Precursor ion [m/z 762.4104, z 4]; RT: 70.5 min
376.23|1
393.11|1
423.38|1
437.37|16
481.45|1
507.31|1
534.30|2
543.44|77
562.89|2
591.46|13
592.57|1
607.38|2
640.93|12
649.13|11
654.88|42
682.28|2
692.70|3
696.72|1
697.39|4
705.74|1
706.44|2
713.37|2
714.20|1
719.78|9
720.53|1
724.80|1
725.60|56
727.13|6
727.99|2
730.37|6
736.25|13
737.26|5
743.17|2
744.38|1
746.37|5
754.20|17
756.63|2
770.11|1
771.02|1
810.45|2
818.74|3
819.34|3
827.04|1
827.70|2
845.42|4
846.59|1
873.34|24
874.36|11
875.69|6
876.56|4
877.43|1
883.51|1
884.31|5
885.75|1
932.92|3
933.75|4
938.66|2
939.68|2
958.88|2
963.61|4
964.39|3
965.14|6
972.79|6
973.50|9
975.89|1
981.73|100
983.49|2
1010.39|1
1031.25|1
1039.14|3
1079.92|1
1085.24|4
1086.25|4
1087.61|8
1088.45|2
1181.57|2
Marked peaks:
- 562.89: y5++
- 591.46: y6++
- 640.93: y7++
- 754.20: y9++
- 932.92: y12++
- 981.73: y13++
- 654.88: y13+++
- 1039.14: y14++
- 1087.61: y15++
- 725.60: y15+++
- 607.38: b3+
- 736.25: b4+
- 873.34: b5+
- 437.37: b5++
- 543.44: b7++
- 649.13: b9++ or y13-NH3+++
- 737.26: b4+ isotope
- 874.36: b5+ isotope
Leading candidate: [TMT6plex]-YLTEHPDPNNENIVGYNNK[TMT6plex]K[TMT6plex]
Certainty: secure, 99%
Other candidates: none in contention
Mods: a TMT 6/10/11-plex tag on the N-terminus, a TMT 6/10/11-plex tag on K19 and a TMT 6/10/11-plex tag on K20 | Formula: C127[13C]12H215N32[15N]3O41 | Backbone bonds with an ion: 10 of 19 | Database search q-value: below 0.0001 | Protein: Pre-mRNA-processing-splicing factor 8 (Prpf8, Q99PV0) | Location: 1113-1132 | Protein's organism: Mus musculus | Neutral mass: 3045.612 Da | Order taken from the database: Y1-T3, N9-E11, N12-I13, Y16-K20

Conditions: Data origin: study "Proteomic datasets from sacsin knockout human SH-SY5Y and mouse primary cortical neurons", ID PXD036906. Organism: Mus musculus. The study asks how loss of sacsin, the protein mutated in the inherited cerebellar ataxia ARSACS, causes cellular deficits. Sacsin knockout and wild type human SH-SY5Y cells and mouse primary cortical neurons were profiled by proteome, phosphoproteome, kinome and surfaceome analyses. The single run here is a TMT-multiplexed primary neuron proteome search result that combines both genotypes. The digesting enzyme was trypsin. The method of fragmentation was CID. Expect fragment mass errors of up to 0.5 m/z.